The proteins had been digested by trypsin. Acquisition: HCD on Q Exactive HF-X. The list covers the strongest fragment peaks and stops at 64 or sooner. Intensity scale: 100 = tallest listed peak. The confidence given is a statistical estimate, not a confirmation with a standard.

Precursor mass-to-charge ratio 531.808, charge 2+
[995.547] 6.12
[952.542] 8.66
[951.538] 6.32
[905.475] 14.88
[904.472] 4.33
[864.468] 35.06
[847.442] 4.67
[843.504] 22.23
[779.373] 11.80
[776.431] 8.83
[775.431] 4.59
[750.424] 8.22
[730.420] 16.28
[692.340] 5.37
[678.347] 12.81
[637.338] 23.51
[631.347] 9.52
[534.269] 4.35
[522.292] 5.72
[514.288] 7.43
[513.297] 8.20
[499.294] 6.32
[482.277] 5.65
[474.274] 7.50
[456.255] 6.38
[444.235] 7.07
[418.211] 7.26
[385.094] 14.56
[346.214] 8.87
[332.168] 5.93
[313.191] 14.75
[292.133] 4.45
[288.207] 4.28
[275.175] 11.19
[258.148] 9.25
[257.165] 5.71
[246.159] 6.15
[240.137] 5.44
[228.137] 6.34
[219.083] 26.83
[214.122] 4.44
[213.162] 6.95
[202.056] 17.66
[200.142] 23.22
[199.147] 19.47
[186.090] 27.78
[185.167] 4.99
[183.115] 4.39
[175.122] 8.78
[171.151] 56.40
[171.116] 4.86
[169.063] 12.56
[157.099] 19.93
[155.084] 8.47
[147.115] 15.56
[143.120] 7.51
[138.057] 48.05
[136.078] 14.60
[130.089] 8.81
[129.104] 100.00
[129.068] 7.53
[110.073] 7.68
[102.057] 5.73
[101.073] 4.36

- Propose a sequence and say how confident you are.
  1. VVNIYQAQK [0.99]

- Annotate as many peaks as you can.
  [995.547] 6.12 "unknown"
[952.542] 8.66 "unknown"
[951.538] 6.32 "unknown"
[905.475] 14.88 "unknown"
[904.472] 4.33 "unknown"
[864.468] 35.06 "y7"
[847.442] 4.67 "y7-NH3"
[843.504] 22.23 "unknown"
[779.373] 11.80 "unknown"
[776.431] 8.83 "unknown"
[775.431] 4.59 "unknown"
[750.424] 8.22 "y6"
[730.420] 16.28 "unknown"
[692.340] 5.37 "unknown"
[678.347] 12.81 "unknown"
[637.338] 23.51 "y5"
[631.347] 9.52 "unknown"
[534.269] 4.35 "unknown"
[522.292] 5.72 "unknown"
[514.288] 7.43 "unknown"
[513.297] 8.20 "unknown"
[499.294] 6.32 "unknown"
[482.277] 5.65 "y8^2"
[474.274] 7.50 "y4"
[456.255] 6.38 "unknown"
[444.235] 7.07 "unknown"
[418.211] 7.26 "unknown"
[385.094] 14.56 "unknown"
[346.214] 8.87 "y3"
[332.168] 5.93 "unknown"
[313.191] 14.75 "b3"
[292.133] 4.45 "unknown"
[288.207] 4.28 "unknown"
[275.175] 11.19 "y2"
[258.148] 9.25 "y2-NH3"
[257.165] 5.71 "y2-H2O"
[246.159] 6.15 "unknown"
[240.137] 5.44 "unknown"
[228.137] 6.34 "unknown"
[219.083] 26.83 "unknown"
[214.122] 4.44 "unknown"
[213.162] 6.95 "unknown"
[202.056] 17.66 "unknown"
[200.142] 23.22 "unknown"
[199.147] 19.47 "b2"
[186.090] 27.78 "unknown"
[185.167] 4.99 "unknown"
[183.115] 4.39 "unknown"
[175.122] 8.78 "unknown"
[171.151] 56.40 "a2"
[171.116] 4.86 "unknown"
[169.063] 12.56 "unknown"
[157.099] 19.93 "unknown"
[155.084] 8.47 "unknown"
[147.115] 15.56 "y1"
[143.120] 7.51 "unknown"
[138.057] 48.05 "unknown"
[136.078] 14.60 "imm Y"
[130.089] 8.81 "y1-NH3"
[129.104] 100.00 "y1-H2O"
[129.068] 7.53 "unknown"
[110.073] 7.68 "unknown"
[102.057] 5.73 "unknown"
[101.073] 4.36 "imm Q"

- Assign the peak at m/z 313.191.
  The ion at m/z 313.191 is b3, corresponding to the first 3 residues (VVN), charge 1+.

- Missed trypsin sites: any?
  None.